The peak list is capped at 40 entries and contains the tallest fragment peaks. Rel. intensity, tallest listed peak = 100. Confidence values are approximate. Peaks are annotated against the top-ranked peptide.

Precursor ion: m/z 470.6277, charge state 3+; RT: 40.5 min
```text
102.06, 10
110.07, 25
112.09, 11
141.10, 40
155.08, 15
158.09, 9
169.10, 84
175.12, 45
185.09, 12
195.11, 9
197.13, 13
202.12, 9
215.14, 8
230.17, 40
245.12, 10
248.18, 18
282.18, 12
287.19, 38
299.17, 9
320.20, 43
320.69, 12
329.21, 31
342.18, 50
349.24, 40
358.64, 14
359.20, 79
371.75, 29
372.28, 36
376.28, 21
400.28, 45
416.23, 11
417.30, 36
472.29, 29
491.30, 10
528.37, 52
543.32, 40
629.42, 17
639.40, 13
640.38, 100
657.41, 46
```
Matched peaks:
m/z 175.12: y1
m/z 359.20: y3
m/z 472.29: y4
m/z 543.32: y5
m/z 640.38: y6
m/z 320.69: y6++
m/z 528.37: b3
m/z 657.41: b4
m/z 329.21: b4++
m/z 158.09: y1-NH3
m/z 245.12: y2-NH3
m/z 342.18: y3-NH3
m/z 639.40: b4-H2O
m/z 320.20: b4-H2O++
m/z 629.42: a4
m/z 141.10: int(PA-CO)
m/z 169.10: int(PA)
m/z 185.09: int(PS)
m/z 282.18: int(IPA)
m/z 102.06: immonium E
m/z 112.09: immonium R-NH3
m/z 230.17: intact tag
First choice: GLK(+229.16)EIPAIPSR
Match confidence: 0.99
Modifications: a TMT 6/10/11-plex tag on K3 | Formula: C61[13C]4H113N16[15N]O17 | Theoretical neutral mass: 1408.8605 Da | Mass error: +0.6 ppm | Matched intensity: 67% | Backbone bonds with an ion: 7 of 10 | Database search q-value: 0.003 | Source protein: Keratocan (KERA, O60938) | Position in protein: 62-72 | Organism: Homo sapiens | Observed mass: 1408.861 Da | Stretches of unproven order: G1-K3, P9-S10

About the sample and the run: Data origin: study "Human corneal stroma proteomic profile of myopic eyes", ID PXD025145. The origin of the sample is Homo sapiens. Sample conditions: run type: fraction series; material: corneal stroma tissue (surgical lenticule); clinical group: myopia; tmt channels: low myopia (3 pools) and high myopia (3 pools); fraction: fraction 11. Enzyme used for proteolysis: trypsin. Mass spectrometer Q Exactive, fragmentation HCD.